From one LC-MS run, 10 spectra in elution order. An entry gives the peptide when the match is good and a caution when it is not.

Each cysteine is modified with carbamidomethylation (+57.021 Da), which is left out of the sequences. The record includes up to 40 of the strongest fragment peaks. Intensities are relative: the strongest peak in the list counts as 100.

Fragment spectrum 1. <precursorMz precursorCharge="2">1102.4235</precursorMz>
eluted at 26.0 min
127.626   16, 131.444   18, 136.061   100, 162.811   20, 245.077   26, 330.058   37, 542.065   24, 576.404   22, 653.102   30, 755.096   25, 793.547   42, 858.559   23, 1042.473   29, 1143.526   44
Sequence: KPAQEETEETS(ph)SQESAEED (prob. 0.20); alternatively KPAQEETEETSS(ph)QESAEED (prob. 0.20); alternatively KPAQEETEETSSQES(ph)AEED (prob. 0.10)
The site of the modification is ambiguous.
Labelled peaks for the first candidate: b9 1042.473; b10 1143.526; y2-H2O 245.077

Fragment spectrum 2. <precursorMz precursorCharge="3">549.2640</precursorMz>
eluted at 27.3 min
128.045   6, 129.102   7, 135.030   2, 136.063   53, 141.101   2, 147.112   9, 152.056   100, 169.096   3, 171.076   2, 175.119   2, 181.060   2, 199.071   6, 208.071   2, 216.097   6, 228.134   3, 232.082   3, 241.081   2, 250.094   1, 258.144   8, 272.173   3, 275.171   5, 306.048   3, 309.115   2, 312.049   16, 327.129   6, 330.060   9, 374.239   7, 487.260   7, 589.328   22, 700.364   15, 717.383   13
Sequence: QSEENNNLQSQVQK (prob. 0.90)
Labelled peaks: y1 147.112; y2 275.171; y3 374.239; y5 589.328; y6 717.383; b2 216.097; y1-H2O 129.102; y2-NH3 258.144; y6-NH3 700.364; b2-NH3 199.071; b3-H2O 327.129

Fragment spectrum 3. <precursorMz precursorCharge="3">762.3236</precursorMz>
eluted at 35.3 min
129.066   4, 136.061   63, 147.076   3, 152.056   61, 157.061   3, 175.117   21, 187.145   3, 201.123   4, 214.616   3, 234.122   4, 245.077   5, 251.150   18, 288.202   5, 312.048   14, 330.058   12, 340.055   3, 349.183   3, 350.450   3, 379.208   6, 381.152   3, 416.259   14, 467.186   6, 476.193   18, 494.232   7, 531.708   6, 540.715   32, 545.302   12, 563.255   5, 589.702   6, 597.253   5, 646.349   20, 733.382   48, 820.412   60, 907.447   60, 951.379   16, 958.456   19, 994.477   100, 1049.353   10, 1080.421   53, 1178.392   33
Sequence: IHQDS(ph)ESGDELSSSSTEQIR (prob. 0.65); alternatively IHQDSES(ph)GDELSSSSTEQIR (prob. 0.35)
The site of the modification is ambiguous.
Labelled peaks for the first candidate: y1 175.117; y2 288.202; y3 416.259; y4 545.302; y5 646.349; y6 733.382; y7 820.412; y8 907.447; y9 994.477; b2 251.150; b3 379.208; b4 494.232; b9 1049.353; b10 1178.392; b10(2+) 589.702; b5-H3PO4 563.255; b9-H3PO4 951.379; b9-H3PO4(2+) 476.193; b10-H3PO4 1080.421; b10-H3PO4(2+) 540.715; b11-H3PO4(2+) 597.253; internal LS 201.123; internal DE 245.077; internal HQD 381.152

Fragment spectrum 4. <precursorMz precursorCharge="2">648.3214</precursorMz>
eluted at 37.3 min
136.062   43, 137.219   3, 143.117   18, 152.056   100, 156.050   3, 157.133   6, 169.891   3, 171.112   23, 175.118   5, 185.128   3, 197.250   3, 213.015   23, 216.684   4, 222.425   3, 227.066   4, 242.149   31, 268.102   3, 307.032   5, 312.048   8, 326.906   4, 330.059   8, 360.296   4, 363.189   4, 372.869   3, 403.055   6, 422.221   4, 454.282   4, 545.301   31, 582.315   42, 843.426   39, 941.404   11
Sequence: AVAITQS(ph)PSSVR (prob. 0.70); alternatively AVAIT(ph)QSPSSVR (prob. 0.20)
The site of the modification is ambiguous.
Labelled peaks for the first candidate: y1 175.118; y5 545.301; y8 941.404; b2 171.112; b3 242.149; y8-H3PO4 843.426; y8-H3PO4(2+) 422.221; a2 143.117

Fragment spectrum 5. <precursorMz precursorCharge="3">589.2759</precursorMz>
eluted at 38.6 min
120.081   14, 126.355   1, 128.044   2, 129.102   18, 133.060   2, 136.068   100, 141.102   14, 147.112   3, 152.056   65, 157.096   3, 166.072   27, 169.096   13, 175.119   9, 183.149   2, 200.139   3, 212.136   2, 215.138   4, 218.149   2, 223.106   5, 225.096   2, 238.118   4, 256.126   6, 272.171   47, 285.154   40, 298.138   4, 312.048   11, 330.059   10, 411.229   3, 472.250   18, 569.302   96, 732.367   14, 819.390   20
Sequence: S(ph)SDAKPLPASYPAEPR (prob. 0.50); alternatively SS(ph)DAKPLPASYPAEPR (prob. 0.40)
The site of the modification is ambiguous.
Labelled peaks for the first candidate: y1 175.119; y2 272.171; y4 472.250; y5 569.302; y5(2+) 285.154; y6 732.367; y7 819.390; internal PA-CO 141.102; internal PA 169.096; internal AK 200.139; internal PAS-H2O 238.118; internal PAS 256.126; internal PAE 298.138

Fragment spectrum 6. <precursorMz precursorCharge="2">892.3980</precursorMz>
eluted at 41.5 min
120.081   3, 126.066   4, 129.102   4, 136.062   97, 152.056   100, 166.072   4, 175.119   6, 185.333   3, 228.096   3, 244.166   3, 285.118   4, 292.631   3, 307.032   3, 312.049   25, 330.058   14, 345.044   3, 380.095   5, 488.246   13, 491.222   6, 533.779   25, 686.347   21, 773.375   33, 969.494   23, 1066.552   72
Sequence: FGSTGST(ph)PPVSPTPSER (prob. 0.30); alternatively FGSTGS(ph)TPPVSPTPSER (prob. 0.25); alternatively FGST(ph)GSTPPVSPTPSER (prob. 0.15); alternatively FGS(ph)TGSTPPVSPTPSER (prob. 0.15)
The site of the modification is ambiguous.
Labelled peaks for the first candidate: y1 175.119; y4 488.246; y6 686.347; y7 773.375; y9 969.494; y10 1066.552; y10(2+) 533.779; imm F 120.081

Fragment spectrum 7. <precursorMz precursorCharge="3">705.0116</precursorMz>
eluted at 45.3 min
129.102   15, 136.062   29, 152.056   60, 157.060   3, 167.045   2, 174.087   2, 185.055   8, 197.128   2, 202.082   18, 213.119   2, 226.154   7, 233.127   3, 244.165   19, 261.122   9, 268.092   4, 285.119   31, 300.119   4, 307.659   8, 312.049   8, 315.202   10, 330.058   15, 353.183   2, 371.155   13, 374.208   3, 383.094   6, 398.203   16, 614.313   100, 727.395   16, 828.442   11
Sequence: SNT(ph)ISKPYISNTLPSDAPK (prob. 0.65); alternatively SNTISKPYIS(ph)NTLPSDAPK (prob. 0.10); alternatively SNTISKPY(ph)ISNTLPSDAPK (prob. 0.05)
The site of the modification is ambiguous.
Labelled peaks for the first candidate: y2 244.165; y3 315.202; y6 614.313; y6(2+) 307.659; y7 727.395; y8 828.442; b2 202.082; b3 383.094; y1-H2O 129.102; y2-H2O 226.154; b2-NH3 185.055; b3-H3PO4 285.119; b4-H3PO4 398.203; a2 174.087; internal PY-CO 233.127; internal PY 261.122; internal PSD 300.119; internal PSDA 371.155; internal PYI 374.208

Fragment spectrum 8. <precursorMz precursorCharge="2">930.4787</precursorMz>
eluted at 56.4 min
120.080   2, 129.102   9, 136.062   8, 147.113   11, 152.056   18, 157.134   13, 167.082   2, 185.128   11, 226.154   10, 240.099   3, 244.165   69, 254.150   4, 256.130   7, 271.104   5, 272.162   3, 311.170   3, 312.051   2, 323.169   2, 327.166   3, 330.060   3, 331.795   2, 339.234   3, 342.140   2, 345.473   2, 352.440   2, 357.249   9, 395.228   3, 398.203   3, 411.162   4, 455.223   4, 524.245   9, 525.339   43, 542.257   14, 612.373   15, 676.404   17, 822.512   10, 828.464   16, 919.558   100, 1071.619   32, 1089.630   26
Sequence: ALSSGGSITS(ph)PPLSPALPK (prob. 0.80); alternatively ALSSGGSIT(ph)SPPLSPALPK (prob. 0.15)
The site of the modification is ambiguous.
Labelled peaks for the first candidate: y1 147.113; y2 244.165; y3 357.249; y5 525.339; y6 612.373; y8 822.512; y9 919.558; b2 185.128; b3 272.162; y1-H2O 129.102; y2-H2O 226.154; y11-H3PO4 1089.630; b3-H2O 254.150; b5-H2O 398.203; b6-H2O 455.223; b7-H2O 542.257; a2 157.134; internal SPA 256.130; internal PPLS 395.228

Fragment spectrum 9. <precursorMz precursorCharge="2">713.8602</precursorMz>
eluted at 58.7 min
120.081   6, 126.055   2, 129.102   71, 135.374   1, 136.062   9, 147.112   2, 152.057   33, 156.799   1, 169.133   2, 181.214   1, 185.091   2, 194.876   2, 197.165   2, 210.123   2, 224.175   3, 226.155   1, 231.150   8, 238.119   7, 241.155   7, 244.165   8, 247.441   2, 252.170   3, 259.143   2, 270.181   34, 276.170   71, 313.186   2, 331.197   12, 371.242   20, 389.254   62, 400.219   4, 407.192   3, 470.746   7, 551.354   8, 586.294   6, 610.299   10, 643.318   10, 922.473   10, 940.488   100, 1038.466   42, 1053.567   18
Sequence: FKIPSLGWS(ph)PSK (prob. 0.99)
Labelled peaks: y1 147.112; y3 331.197; y9 1038.466; b2 276.170; b3 389.254; y1-H2O 129.102; y3-H2O 313.186; y4-H3PO4 400.219; y5-H3PO4 586.294; y6-H3PO4 643.318; y9-H3PO4 940.488; y9-H3PO4(2+) 470.746; y10-H3PO4 1053.567; b2-NH3 259.143; b3-H2O 371.242; internal PS 185.091; imm F 120.081

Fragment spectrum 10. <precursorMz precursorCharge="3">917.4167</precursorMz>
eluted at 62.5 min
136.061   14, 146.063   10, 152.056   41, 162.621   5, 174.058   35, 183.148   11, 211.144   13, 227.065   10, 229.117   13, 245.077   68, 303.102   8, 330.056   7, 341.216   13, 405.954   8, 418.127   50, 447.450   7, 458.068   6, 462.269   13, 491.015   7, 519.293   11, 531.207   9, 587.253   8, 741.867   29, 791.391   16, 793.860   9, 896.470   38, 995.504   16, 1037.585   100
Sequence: (ac)-MEDLDQSPLVSSSDS(ph)PPRPQPAFK (prob. 0.50); alternatively (ac)-MEDLDQSPLVS(ph)SSDSPPRPQPAFK (prob. 0.15); alternatively (ac)-MEDLDQSPLVSSS(ph)DSPPRPQPAFK (prob. 0.10); alternatively (ac)-MEDLDQSPLVSS(ph)SDSPPRPQPAFK (prob. 0.10)
The site of the modification is ambiguous.
Labelled peaks for the first candidate: y4 462.269; y9 1037.585; y9(2+) 519.293; b1 174.058; b2 303.102; b3 418.127; b4 531.207; y14-H3PO4(2+) 741.867; y17-H3PO4(2+) 896.470; a1 146.063; internal PL-CO 183.148; internal PL 211.144; internal ED-H2O 227.065; internal DL 229.117; internal ED 245.077

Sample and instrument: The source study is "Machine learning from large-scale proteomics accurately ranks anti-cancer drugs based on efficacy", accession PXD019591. Taxon: Homo sapiens. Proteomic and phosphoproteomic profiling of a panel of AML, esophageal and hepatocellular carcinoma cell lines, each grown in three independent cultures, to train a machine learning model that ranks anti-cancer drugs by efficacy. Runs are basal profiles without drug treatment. Conditions of this sample: material: cancer cell line. The protease used was trypsin. Instrument of acquisition: Q Exactive Plus.